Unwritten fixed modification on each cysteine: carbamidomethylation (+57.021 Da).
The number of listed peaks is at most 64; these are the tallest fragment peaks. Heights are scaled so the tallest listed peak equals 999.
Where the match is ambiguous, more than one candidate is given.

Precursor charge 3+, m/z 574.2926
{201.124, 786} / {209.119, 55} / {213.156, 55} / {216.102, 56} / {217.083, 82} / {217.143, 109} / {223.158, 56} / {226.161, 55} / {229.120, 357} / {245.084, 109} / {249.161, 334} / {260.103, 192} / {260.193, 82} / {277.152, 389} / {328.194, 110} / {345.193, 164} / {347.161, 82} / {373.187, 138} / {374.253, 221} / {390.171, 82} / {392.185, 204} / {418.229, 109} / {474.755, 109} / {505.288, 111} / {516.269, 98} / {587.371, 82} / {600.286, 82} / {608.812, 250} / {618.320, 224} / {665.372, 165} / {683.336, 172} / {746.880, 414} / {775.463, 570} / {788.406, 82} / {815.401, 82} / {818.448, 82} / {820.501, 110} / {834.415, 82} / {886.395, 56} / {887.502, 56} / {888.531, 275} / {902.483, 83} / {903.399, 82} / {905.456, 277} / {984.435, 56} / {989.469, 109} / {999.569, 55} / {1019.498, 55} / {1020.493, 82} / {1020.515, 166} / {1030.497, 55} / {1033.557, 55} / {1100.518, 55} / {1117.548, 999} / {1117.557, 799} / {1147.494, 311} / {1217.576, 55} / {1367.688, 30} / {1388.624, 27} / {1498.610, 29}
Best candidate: DIYLVPDSSLEDARK (prob. 0.90)
Modified residues: none
Matched intensity: 38%
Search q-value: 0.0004
Taxon: Oncorhynchus mykiss
Order not fixed by the main ion series: D1-I2, S9-L10, E11-D12, A13-K15
Annotation: 201.124 a2; 229.120 b2; 374.253 y3; 392.185 b3; 608.812 y11^2; 618.320 y5; 746.880 y13^2; 818.448 y7; 905.456 y8; 1020.493 y9; 1100.518 y10-17; 1117.548 y10

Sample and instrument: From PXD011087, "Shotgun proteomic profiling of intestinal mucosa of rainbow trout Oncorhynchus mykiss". The biological source of the sample is Oncorhynchus mykiss. Experimental condition: material: posterior intestinal mucosa; treatment: mock exposure (sterile tryptic soya broth); time: 3 days post exposure; extract: FASP tryptic digest. Proteins were cut into peptides with trypsin. What were the spectra measured on? TripleTOF 5600.